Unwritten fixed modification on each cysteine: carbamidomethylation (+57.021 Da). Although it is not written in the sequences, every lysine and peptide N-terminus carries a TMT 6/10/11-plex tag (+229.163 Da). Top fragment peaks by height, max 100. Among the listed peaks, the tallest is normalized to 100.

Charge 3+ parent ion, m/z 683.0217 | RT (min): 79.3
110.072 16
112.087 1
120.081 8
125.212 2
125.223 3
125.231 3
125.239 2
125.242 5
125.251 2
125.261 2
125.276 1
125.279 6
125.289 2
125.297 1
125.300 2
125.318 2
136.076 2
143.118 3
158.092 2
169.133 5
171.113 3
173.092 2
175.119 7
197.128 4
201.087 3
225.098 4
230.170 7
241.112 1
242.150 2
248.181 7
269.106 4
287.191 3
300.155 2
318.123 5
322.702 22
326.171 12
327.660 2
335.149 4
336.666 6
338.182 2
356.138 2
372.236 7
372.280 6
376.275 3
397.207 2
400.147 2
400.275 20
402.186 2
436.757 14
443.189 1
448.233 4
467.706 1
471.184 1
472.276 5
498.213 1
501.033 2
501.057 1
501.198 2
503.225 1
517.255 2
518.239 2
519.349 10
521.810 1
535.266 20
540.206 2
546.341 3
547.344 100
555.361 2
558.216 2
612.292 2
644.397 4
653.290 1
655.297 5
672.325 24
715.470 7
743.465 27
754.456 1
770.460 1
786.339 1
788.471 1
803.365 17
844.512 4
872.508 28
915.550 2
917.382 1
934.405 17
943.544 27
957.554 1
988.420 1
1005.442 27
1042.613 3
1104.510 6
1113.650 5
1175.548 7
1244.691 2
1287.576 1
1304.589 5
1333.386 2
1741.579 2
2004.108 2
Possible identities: {"GLFPVEAVAMMHSICR": "99%"}
PTMs: only the fixed ones; Theoretical neutral mass: 2046.0416 Da; Mass error: +0.8 ppm; Share of listed intensity explained: 80%; Bonds covered: 15 of 15; Protein: Pyruvate kinase (pklr, A0A8C4ZWN1); Location: 410-425; Organism: Gadus morhua; Neutral mass: 2046.043 Da; Residues the ladder does not order: none
What each peak is: 110.072 is H immonium; 112.087 is R-NH3 immonium; 120.081 is F immonium; 143.118 is AV-CO internal; 158.092 is y1-NH3; 169.133 is PV-CO internal; 171.113 is AV internal; 173.092 is EA-CO internal; 175.119 is y1; 197.128 is PV internal; 201.087 is EA internal; 225.098 is HS internal; 230.170 is cleaved tag; 241.112 is MH-CO internal; 242.150 is AVA internal; 269.106 is MH internal; 287.191 is b1; 300.155 is VEA internal; 318.123 is y2-NH3; 326.171 is PVE internal; 327.660 is y5-H2O²⁺; 335.149 is y2; 336.666 is y5²⁺; 338.182 is HSI internal; 356.138 is MHS internal; 372.280 is a2; 397.207 is PVEA internal; 400.147 is MMH internal; 400.275 is b2; 402.186 is y6²⁺; 448.233 is y3; 467.706 is y7²⁺; 471.184 is AMMH internal; 498.213 is HSIC internal; 503.225 is y8²⁺; 517.255 is y4-H2O; 518.239 is y4-NH3; 519.349 is a3; 535.266 is y4; 547.344 is b3; 644.397 is b4; 655.297 is y5-NH3; 672.325 is y5; 715.470 is a5; 743.465 is b5; 786.339 is y6-NH3; 803.365 is y6; 844.512 is a6; 872.508 is b6; 915.550 is a7; 917.382 is y7-NH3; 934.405 is y7; 943.544 is b7; 988.420 is y8-NH3; 1005.442 is y8; 1042.613 is b8; 1104.510 is y9; 1113.650 is b9; 1175.548 is y10; 1244.691 is b10; 1304.589 is y11

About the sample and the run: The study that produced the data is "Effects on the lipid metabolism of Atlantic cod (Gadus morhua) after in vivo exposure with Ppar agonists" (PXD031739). The sample material stems from Gadus morhua. Enzyme: trypsin. Instrument and fragmentation method: Q Exactive, HCD.